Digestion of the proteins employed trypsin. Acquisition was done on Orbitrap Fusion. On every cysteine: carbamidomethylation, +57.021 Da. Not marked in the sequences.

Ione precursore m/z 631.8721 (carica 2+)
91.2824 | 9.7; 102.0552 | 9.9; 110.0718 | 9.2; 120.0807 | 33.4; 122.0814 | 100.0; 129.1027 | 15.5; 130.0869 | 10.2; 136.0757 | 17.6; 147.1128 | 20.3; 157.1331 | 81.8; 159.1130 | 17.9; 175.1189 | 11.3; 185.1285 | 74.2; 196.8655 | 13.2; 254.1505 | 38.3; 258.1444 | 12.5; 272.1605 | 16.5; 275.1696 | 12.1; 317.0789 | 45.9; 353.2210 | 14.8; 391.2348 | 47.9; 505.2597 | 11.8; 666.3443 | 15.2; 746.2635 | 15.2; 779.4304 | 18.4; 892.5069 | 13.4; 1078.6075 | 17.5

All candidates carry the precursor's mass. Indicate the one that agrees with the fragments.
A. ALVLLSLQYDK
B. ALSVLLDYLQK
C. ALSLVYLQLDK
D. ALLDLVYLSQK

Choice B (ALSVLLDYLQK). How many b and y ions match? 4 for A, 8 for B, 5 for C and 4 for D.

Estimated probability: 99%
Identified fragments: 147.1128 = y1; 275.1696 = y2; 666.3443 = y5; 779.4304 = y6; 892.5069 = y7; 1078.6075 = y9; 185.1285 = b2; 272.1605 = b3; 129.1027 = y1-H2O; 130.0869 = y1-NH3; 258.1444 = y2-NH3; 254.1505 = b3-H2O; 353.2210 = b4-H2O; 157.1331 = a2; 136.0757 = Y immonium